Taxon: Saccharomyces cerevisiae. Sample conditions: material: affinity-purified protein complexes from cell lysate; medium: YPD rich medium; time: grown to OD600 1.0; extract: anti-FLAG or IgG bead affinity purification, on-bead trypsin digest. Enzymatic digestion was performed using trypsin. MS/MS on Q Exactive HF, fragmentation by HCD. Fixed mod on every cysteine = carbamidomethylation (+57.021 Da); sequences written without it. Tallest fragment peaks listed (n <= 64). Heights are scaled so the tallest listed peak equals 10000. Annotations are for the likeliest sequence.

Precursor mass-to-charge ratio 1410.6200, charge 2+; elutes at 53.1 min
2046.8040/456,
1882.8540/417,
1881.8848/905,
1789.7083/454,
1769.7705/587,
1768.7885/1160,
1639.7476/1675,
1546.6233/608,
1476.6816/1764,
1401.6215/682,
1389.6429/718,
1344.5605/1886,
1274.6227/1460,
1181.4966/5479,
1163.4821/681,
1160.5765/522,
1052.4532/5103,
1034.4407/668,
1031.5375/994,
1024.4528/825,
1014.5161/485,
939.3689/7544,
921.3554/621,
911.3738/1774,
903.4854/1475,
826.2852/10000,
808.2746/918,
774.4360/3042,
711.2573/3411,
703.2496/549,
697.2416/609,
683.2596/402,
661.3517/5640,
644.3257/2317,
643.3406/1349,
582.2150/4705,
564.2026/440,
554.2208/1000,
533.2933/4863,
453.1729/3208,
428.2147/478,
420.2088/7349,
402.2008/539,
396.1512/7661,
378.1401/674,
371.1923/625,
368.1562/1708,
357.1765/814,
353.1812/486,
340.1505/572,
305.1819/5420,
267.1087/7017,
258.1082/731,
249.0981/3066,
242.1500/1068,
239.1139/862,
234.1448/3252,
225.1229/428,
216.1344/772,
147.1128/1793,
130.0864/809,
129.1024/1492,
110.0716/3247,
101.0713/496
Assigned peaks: y1+ +K at 147.1128, y2+ +S at 234.1448, y3+ +A at 305.1819, y4+ +D at 420.2088, y5+ +I at 533.2933, y6+ +Q at 661.3517, y7+ +I at 774.4360, y8+ +E at 903.4854, y9+ +Q at 1031.5375, y10+ +E at 1160.5765, y11+ +N at 1274.6227, y12+ +D at 1389.6429, y13+ +S at 1476.6816, y14+ +Y at 1639.7476, y15+ +E at 1768.7885, y16+ +L at 1881.8848, b2+ +[Acetyl]-SH at 267.1087, b3+ +E at 396.1512, b4+ +G at 453.1729, b5+ +E at 582.2150, b6+ +E at 711.2573, b7+ +D at 826.2852, b8+ +L at 939.3689, b9+ +L at 1052.4532, b10+ +E at 1181.4966, b11+ +Y at 1344.5605, b13+ +SD at 1546.6233, b15+ +NE at 1789.7083, b17+ +QE at 2046.8040, y1-H2O+ at 129.1024, y1-NH3+ at 130.0864, y2-H2O+ at 216.1344, y4-H2O+ at 402.2008, y6-H2O+ at 643.3406, y6-NH3+ at 644.3257, y9-NH3+ at 1014.5161, b2-H2O+ at 249.0981, b3-H2O+ at 378.1401, b5-H2O+ at 564.2026, b7-H2O+ at 808.2746, b8-H2O+ at 921.3554, b9-H2O+ at 1034.4407, b10-H2O+ at 1163.4821, a2+ at 239.1139, a3+ at 368.1562, a5+ at 554.2208, a6+ at 683.2596, a8+ at 911.3738, a9+ at 1024.4528, p-H2O++ at 1401.6215, int IQ at 242.1500, int EQ at 258.1082, int QEI-H2O at 353.1812, int QID at 357.1765, int QEI at 371.1923, int QIDA at 428.2147, imm Q at 101.0713, imm H at 110.0716
Peptide call: [Acetyl]-SHEGEEDLLEYSDNEQEIQIDASK (confident)
Theoretical neutral mass: 2819.2257 Da
Mass error: -0.1 ppm
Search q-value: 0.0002
Protein match: ATP-dependent RNA helicase SUB2 (SUB2, Q07478)
Residues: 2-25
Organism: Saccharomyces cerevisiae
Precursor neutral mass: 2819.225 Da